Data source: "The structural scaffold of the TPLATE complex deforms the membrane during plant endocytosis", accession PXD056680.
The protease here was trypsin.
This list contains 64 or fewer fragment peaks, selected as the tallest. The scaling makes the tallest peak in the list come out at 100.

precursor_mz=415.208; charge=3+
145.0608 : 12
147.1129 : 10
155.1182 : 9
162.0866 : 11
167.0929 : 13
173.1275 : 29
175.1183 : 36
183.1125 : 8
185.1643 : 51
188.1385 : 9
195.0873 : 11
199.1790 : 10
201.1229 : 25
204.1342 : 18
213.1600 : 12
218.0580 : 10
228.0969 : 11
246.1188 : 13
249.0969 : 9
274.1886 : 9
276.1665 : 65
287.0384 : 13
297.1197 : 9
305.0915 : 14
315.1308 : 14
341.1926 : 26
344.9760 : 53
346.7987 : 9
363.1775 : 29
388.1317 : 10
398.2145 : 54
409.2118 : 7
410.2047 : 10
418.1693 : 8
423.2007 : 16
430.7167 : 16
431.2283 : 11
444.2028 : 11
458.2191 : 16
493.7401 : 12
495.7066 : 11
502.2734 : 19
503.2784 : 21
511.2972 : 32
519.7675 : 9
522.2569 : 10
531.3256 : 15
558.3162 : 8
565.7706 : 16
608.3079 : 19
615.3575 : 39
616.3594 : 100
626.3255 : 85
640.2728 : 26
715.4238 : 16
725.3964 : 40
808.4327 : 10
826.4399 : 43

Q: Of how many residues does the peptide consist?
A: Peptide length = 12 residues.

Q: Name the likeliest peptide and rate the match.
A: ISGC[Carbamidomethyl]TVDIGHGK
Conf.: 99%

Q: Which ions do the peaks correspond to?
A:
626.3255  y6
398.2145  y4
826.4399  y8
725.3964  y7
511.2972  y5
173.1275  a2
341.1926  y3
201.1229  b2
608.3079  y6-H2O
204.1342  y2
565.7706  y11^2
423.2007  DIGH internal
305.0915  SGC[Carbamidomethyl] internal
493.7401  y9^2
147.1129  y1
522.2569  y10^2
808.4327  y8-H2O
183.1125  b2-H2O
418.1693  b4

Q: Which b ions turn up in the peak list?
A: b2 and b4.

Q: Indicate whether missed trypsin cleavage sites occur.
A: Zero.